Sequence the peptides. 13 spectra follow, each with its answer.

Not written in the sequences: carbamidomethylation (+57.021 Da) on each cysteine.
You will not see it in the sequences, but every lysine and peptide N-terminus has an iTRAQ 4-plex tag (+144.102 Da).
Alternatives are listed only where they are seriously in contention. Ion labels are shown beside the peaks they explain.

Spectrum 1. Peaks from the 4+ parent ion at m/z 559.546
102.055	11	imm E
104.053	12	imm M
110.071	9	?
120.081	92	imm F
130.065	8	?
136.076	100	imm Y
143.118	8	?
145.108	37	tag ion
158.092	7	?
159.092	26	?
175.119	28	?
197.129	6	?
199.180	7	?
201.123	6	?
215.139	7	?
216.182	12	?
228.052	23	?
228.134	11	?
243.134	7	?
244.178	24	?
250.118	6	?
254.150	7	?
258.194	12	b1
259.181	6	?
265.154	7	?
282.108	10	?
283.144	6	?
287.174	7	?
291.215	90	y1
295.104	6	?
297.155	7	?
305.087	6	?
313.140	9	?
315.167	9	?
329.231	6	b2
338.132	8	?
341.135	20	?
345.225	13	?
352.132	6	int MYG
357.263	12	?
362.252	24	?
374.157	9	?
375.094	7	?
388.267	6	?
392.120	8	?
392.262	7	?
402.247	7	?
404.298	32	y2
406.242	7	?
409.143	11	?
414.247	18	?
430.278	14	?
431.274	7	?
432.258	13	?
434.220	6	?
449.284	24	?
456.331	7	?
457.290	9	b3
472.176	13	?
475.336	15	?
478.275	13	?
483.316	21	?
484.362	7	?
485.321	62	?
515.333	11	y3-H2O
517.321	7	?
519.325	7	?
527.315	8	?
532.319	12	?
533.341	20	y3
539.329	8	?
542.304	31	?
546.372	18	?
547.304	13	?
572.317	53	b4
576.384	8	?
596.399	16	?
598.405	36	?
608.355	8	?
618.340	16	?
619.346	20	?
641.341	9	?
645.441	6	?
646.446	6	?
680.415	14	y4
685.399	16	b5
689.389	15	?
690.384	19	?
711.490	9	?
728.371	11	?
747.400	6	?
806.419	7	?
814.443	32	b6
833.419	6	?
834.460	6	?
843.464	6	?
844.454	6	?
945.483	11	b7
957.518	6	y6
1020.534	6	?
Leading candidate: IAQDLEMYGINYFEIK
Estimated probability: 0.99
Calculated mass: 2234.1537 Da

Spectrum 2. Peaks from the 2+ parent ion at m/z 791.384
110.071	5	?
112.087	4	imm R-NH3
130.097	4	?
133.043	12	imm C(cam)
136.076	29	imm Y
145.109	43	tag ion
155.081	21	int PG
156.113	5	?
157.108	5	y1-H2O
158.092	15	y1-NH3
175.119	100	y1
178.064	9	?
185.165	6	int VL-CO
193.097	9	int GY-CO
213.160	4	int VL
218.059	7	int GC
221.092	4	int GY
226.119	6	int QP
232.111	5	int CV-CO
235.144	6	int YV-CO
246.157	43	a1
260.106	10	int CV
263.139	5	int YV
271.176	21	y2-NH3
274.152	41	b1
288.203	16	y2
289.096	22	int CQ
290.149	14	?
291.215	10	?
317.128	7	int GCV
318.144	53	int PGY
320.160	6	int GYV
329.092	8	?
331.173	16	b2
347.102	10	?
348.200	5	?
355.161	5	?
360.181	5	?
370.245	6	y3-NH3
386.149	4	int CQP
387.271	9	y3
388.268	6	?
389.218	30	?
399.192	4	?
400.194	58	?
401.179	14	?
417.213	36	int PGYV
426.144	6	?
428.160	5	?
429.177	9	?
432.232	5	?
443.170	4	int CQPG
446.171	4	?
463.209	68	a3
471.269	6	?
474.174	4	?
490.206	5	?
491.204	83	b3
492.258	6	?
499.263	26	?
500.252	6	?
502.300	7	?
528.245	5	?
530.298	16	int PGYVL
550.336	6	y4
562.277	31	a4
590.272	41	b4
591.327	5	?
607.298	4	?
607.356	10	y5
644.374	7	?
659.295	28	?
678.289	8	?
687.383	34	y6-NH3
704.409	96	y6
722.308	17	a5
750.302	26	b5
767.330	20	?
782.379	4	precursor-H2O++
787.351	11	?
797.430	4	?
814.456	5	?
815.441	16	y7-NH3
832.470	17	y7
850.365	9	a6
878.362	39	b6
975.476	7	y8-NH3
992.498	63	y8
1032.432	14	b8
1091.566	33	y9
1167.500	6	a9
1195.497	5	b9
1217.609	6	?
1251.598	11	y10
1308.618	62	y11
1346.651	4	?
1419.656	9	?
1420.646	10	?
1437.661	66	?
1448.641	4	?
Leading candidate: EGCVCQPGYVLR
Estimated probability: 0.99
Calculated mass: 1580.7561 Da

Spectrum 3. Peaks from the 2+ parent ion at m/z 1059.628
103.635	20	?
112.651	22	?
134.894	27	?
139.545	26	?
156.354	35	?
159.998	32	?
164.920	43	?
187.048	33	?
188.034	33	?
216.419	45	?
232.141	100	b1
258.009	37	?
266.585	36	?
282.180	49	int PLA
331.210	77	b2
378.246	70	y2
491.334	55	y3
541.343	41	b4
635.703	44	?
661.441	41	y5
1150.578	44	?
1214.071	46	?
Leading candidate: SVPLAATSMLITQGLISK
Estimated probability: 0.90
Calculated mass: 2117.2373 Da

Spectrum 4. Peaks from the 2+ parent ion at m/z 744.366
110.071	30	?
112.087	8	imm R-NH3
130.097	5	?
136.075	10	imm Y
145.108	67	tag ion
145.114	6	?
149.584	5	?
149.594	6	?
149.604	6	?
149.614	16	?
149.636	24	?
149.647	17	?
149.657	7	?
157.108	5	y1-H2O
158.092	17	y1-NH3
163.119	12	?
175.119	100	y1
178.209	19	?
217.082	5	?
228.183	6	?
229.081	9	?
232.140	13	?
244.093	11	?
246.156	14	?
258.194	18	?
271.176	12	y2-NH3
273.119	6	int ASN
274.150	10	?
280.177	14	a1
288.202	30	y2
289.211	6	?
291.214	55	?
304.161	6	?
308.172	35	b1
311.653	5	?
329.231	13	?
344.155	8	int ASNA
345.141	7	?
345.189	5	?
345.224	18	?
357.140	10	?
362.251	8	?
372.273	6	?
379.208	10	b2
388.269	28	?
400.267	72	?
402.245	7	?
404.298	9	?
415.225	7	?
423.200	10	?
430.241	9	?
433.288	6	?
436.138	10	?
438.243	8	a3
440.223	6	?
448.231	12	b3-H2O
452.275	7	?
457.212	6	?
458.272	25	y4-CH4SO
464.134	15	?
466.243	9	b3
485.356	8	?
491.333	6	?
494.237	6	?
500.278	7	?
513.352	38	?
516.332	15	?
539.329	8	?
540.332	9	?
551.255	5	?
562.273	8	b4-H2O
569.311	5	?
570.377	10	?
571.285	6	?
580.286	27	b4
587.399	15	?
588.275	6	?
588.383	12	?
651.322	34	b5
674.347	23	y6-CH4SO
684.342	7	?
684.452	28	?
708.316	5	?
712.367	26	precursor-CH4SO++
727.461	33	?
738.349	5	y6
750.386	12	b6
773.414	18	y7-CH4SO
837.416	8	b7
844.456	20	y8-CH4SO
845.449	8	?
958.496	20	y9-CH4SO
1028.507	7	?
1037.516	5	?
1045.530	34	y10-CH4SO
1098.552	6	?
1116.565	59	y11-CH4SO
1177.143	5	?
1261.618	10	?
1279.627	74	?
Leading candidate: YASNAVSESM[Oxidation]IR
Estimated probability: 0.99
Calculated mass: 1486.7208 Da

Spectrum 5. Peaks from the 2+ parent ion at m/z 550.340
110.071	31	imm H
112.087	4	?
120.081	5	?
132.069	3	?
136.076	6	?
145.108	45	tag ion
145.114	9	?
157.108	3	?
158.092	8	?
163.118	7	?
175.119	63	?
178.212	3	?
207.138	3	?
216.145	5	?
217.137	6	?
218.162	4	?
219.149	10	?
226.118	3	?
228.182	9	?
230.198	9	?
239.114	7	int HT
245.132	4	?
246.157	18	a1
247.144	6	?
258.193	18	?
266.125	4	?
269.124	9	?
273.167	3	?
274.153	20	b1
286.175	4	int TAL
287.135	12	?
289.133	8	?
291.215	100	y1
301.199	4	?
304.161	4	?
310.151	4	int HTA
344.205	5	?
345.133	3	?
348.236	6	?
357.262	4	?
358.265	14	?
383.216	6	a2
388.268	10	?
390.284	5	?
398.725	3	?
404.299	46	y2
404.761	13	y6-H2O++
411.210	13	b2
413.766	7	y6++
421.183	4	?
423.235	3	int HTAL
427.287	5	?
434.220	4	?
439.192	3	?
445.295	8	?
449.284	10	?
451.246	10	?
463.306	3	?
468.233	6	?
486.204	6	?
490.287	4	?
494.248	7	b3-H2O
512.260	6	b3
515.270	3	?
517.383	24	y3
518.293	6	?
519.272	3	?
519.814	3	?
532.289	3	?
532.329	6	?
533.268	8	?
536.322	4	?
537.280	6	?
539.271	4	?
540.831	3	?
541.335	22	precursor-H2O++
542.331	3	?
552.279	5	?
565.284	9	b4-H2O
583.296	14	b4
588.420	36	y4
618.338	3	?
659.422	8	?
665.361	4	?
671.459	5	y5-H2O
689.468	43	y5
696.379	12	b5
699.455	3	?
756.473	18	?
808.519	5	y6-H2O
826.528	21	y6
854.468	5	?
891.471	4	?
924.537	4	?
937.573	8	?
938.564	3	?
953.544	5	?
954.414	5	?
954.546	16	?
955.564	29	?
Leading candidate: EHTALLK
Estimated probability: 0.99
Calculated mass: 1098.6641 Da

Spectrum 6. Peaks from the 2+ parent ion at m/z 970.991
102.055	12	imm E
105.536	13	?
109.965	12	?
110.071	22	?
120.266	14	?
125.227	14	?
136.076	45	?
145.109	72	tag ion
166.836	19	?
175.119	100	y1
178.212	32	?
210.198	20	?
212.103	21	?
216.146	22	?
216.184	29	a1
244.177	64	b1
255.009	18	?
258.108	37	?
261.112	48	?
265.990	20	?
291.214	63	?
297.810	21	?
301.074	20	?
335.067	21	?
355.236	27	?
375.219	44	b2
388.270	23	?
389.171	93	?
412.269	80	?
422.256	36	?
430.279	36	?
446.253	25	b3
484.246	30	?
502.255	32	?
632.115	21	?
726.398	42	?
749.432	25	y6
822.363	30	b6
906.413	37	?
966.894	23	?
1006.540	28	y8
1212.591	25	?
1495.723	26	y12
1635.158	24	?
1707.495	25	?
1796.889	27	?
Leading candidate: VMASECIQEQSFVIR
Estimated probability: 0.99
Calculated mass: 1939.9618 Da

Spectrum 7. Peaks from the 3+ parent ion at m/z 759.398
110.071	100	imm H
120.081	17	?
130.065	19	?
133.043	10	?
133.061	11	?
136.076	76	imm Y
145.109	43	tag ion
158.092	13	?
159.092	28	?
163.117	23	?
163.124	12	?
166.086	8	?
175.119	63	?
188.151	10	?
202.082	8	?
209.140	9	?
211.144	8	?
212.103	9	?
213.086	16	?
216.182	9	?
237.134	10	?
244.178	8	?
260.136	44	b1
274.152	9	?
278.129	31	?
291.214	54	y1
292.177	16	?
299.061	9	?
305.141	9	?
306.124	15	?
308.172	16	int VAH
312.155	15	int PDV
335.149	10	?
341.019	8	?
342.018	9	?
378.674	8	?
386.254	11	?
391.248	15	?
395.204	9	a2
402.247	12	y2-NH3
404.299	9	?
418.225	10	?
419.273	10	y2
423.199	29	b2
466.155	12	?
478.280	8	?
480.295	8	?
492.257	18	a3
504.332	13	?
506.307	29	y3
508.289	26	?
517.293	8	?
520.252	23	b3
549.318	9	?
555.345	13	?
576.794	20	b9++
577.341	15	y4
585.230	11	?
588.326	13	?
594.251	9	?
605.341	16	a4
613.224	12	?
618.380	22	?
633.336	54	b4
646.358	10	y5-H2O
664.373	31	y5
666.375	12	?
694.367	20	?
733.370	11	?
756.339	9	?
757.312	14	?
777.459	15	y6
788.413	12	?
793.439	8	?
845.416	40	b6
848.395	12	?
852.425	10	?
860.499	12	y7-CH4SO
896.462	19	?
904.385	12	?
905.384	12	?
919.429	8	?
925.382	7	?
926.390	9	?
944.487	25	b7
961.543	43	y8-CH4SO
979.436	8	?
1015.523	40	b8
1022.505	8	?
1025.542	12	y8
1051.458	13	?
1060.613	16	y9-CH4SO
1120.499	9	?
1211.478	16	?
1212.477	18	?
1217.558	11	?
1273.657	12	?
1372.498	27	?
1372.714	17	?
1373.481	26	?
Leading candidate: DYPLPDVAHVTM[Oxidation]LSASQK
Estimated probability: 0.99
Calculated mass: 2275.1762 Da

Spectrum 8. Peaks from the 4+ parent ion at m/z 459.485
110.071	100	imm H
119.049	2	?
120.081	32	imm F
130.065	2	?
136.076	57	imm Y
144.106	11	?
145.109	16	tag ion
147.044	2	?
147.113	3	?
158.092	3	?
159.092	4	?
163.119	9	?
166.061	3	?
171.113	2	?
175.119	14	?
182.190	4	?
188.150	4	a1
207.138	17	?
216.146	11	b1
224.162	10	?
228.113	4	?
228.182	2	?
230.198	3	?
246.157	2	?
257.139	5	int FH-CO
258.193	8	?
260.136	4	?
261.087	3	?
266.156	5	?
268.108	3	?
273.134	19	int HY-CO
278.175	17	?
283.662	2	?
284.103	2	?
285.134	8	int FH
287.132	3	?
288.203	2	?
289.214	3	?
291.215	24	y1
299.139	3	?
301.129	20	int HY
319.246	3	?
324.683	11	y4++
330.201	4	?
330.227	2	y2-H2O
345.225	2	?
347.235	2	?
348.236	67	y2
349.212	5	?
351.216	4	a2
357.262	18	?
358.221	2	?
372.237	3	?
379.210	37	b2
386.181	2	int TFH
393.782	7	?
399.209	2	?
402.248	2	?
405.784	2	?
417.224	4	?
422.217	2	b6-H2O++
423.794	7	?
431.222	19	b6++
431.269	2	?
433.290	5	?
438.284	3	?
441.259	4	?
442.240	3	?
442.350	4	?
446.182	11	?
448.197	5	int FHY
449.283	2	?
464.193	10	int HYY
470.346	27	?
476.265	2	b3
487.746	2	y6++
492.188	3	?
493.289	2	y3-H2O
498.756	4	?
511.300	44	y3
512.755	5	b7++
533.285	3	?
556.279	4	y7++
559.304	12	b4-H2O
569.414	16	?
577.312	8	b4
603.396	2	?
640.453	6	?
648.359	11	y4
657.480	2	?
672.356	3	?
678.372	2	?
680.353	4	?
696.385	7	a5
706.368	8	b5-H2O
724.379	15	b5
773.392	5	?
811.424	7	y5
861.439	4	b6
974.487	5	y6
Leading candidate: AYPTFHYYHYGK
Estimated probability: 0.99
Calculated mass: 1833.9082 Da

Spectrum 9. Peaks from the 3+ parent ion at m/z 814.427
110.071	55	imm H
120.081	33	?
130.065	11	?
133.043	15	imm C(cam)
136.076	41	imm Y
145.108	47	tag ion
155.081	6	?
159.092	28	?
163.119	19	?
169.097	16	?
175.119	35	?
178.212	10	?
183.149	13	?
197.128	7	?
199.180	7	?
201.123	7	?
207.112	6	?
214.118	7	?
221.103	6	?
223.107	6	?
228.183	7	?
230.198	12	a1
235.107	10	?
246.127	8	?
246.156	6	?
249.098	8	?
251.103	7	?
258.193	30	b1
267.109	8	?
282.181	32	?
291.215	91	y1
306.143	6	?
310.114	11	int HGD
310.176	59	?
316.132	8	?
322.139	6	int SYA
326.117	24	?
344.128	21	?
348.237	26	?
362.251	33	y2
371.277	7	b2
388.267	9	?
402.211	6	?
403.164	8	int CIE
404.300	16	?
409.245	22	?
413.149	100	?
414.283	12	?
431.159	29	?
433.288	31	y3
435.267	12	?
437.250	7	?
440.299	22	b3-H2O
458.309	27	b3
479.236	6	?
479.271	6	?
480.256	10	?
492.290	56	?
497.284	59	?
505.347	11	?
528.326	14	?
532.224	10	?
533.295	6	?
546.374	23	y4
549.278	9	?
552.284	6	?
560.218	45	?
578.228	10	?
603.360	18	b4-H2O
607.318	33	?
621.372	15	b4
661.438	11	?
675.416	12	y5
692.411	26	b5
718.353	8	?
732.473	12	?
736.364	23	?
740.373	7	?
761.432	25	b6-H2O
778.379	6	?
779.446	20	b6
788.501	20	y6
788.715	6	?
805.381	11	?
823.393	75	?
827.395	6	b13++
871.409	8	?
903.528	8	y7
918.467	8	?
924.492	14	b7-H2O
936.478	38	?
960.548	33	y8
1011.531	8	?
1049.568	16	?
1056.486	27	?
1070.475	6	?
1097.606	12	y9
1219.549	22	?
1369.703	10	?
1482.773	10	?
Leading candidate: LLSYASYCIEHGDLELAAK
Estimated probability: 0.99
Calculated mass: 2440.2552 Da

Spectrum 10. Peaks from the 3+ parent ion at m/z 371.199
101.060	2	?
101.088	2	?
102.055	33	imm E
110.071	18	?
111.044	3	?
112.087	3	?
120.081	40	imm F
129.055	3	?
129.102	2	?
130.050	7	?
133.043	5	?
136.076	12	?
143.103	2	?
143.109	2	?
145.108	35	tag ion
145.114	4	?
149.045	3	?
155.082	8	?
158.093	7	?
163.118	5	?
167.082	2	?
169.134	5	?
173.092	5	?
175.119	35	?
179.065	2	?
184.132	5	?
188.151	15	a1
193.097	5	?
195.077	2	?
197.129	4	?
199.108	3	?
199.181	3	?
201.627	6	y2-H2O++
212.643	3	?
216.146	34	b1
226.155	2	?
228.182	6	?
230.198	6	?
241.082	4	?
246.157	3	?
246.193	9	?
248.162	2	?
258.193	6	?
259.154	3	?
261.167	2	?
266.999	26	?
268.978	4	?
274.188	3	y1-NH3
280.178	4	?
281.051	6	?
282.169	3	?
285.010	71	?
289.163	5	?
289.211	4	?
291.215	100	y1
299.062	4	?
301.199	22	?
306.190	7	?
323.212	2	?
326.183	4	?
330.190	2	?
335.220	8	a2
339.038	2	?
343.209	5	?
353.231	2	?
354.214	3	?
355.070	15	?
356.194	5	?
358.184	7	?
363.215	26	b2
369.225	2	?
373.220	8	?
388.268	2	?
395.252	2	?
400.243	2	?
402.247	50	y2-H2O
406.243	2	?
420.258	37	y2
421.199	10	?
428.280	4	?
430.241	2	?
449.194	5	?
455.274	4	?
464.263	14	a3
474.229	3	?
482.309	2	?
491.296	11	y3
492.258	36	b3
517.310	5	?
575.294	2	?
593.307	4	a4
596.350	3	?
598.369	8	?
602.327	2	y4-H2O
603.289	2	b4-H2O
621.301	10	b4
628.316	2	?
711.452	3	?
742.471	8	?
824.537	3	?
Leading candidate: AFEEAEK
Estimated probability: 0.98
Calculated mass: 1110.5801 Da

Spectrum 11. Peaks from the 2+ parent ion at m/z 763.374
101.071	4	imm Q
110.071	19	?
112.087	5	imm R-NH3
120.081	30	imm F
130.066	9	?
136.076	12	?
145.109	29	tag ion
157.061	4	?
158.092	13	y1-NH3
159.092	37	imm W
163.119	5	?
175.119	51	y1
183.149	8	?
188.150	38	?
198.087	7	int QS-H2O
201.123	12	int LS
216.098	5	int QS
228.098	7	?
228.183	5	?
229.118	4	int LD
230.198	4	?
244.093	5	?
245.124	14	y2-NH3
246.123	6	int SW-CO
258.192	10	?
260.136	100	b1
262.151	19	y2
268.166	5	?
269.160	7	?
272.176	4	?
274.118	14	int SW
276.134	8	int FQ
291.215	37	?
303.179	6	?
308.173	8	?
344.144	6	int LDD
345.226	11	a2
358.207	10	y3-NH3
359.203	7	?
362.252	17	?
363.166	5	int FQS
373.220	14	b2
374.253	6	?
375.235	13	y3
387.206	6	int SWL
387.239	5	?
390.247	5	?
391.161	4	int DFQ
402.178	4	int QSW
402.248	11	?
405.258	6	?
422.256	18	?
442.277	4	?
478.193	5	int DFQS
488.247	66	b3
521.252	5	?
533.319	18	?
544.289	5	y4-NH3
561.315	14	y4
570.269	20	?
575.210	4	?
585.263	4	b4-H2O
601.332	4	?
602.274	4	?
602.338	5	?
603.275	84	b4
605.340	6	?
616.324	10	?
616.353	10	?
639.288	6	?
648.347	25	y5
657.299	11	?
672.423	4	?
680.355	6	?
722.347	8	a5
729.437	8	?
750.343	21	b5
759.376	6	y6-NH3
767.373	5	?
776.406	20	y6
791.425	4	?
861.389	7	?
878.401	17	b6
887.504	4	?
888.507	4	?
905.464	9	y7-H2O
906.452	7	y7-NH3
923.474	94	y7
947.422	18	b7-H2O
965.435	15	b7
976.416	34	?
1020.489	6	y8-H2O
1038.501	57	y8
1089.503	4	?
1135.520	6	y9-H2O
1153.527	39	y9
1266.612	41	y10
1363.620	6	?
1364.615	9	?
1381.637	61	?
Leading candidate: DLDDFQSWLSR
Estimated probability: 0.99
Calculated mass: 1524.7331 Da

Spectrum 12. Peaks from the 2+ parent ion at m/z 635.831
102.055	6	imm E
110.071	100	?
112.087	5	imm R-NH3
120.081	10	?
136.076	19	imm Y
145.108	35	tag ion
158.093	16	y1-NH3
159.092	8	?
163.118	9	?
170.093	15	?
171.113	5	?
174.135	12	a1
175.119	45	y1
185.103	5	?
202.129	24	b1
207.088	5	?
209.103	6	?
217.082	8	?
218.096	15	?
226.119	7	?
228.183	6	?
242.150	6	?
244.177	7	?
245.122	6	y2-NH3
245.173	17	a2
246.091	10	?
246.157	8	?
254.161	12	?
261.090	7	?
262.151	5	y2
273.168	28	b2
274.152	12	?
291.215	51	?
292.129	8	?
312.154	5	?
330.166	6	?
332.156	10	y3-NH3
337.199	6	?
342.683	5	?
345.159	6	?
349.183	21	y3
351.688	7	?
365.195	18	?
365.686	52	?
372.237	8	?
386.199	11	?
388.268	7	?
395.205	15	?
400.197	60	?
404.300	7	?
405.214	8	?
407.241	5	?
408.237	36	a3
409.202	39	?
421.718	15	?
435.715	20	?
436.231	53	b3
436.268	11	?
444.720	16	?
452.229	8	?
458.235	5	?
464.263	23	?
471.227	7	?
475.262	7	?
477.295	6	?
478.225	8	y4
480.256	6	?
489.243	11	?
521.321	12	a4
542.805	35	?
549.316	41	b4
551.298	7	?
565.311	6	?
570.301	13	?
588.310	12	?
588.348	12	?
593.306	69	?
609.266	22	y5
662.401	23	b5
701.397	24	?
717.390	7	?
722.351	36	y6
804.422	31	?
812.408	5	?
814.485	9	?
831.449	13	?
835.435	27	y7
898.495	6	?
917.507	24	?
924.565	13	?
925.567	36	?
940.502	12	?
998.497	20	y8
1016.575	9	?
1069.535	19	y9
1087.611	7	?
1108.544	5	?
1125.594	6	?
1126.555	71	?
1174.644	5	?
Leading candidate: GAYLLMESSR
Estimated probability: 0.99
Calculated mass: 1269.6509 Da

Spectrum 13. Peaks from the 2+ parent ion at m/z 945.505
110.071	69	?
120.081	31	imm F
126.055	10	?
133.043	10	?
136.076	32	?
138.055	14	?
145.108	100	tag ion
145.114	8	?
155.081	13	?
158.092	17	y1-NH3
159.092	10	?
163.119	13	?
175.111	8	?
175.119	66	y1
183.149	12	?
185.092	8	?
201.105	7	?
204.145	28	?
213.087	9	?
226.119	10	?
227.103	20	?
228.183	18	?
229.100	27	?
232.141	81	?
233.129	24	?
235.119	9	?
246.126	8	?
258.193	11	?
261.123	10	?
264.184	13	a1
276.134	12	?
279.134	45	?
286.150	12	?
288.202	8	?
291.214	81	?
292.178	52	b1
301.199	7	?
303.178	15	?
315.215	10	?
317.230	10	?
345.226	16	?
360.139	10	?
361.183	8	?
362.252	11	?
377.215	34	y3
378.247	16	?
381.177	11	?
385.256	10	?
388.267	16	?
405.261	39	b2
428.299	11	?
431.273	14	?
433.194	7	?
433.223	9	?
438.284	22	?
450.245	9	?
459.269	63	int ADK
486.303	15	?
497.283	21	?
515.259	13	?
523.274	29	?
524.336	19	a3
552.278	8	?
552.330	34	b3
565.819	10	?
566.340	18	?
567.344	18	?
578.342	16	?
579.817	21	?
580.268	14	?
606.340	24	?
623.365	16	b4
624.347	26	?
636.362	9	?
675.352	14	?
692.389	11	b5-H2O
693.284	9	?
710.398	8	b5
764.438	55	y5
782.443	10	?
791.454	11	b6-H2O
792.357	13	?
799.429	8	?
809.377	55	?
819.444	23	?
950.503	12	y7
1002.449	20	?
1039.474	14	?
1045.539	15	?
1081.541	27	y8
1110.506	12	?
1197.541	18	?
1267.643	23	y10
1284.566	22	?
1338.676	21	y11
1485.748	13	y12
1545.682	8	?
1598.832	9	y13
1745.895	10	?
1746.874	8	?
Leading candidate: FLFASVMADKDTTR
Estimated probability: 0.99
Calculated mass: 1888.9961 Da

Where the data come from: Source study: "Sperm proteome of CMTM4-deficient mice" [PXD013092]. Taxon: Mus musculus. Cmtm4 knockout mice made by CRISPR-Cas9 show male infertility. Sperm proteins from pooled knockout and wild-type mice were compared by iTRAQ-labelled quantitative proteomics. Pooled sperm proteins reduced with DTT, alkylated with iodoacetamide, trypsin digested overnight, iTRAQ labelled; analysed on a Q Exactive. Cleavage enzyme: trypsin. Instrument | Q Exactive.